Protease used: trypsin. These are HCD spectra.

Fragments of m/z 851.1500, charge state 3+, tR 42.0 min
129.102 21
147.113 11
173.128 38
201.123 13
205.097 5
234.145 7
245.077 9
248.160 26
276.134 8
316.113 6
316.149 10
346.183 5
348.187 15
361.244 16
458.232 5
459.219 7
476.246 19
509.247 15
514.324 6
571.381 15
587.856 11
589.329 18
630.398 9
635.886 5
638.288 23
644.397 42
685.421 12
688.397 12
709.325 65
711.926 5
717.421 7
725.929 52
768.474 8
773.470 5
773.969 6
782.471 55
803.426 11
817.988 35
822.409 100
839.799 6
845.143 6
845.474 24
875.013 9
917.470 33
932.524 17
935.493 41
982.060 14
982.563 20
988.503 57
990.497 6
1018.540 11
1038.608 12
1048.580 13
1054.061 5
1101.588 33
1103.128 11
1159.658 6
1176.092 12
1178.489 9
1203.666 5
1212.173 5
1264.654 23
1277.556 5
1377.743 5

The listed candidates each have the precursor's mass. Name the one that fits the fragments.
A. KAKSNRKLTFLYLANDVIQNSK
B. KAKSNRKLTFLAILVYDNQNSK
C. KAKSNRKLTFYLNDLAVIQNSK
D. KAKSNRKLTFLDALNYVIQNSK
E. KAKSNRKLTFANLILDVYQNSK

Final answer: A, KAKSNRKLTFLYLANDVIQNSK.

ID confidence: 99%
Explained peaks: 988.503 [y9] | 782.471 [b13++] | 725.929 [b12++] | 644.397 [b11++] | 817.988 [b14++] | 1101.588 [y10] | 917.470 [y8] | 845.474 [precursor-NH3+++] | 1264.654 [y11] | 129.102 [y1-H2O] | 982.563 [b17++ 13C] | 476.246 [y4] | 589.329 [y5] | 932.524 [b16++] | 348.187 [y3] | 982.060 [b17++] | 1038.608 [b18++] | 688.397 [y6] | 803.426 [y7] | 587.856 [b10++] | 147.113 [y1] | 875.013 [b15++] | 234.145 [y2] | 717.421 [b12-NH3++] | 459.219 [y4-NH3] | 773.969 [b13-H2O++ 13C] | 514.324 [b9++] | 1159.658 [b20++] | 845.143 [precursor-H2O+++] | 458.232 [y4-H2O] | 1212.173 [y21++] | 635.886 [b11-NH3++] | 773.470 [b13-H2O++] | 1377.743 [y12] | 1203.666 [y21-NH3++]